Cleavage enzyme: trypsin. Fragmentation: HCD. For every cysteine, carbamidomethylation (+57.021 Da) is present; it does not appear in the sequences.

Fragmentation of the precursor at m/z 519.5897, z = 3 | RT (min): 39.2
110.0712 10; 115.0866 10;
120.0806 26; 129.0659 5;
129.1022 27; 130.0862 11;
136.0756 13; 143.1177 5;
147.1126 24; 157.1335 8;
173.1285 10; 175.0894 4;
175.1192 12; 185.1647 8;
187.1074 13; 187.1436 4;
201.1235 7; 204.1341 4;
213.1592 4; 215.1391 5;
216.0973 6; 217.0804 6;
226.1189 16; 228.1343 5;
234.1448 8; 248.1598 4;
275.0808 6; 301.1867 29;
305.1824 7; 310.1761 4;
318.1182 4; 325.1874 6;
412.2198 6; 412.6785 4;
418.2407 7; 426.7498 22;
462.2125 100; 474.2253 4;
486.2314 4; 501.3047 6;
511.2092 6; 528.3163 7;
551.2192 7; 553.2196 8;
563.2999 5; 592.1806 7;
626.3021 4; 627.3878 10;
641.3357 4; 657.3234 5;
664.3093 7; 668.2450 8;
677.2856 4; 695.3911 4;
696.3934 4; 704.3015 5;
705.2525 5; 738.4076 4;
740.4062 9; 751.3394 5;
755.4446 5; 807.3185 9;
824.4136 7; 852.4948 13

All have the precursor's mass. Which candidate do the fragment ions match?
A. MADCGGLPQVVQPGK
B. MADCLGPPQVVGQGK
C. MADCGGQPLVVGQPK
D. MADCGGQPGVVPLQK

Which one? A, MADCGGLPQVVQPGK.

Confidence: high
Peak assignments: y1-H2O (129.1022), y1-NH3 (130.0862), y1 (147.1126), a2 (175.0894), y2-NH3 (187.1074), y2 (204.1341), internal-GGL (228.1343), internal-CGG (275.0808), y3 (301.1867), internal-PQV (325.1874), y4-NH3 (412.2198), y8-NH3++ (418.2407), y8++ (426.7498), y5 (528.3163), b6 (592.1806), y6 (627.3878), y7-NH3 (738.4076), y7 (755.4446), y8 (852.4948)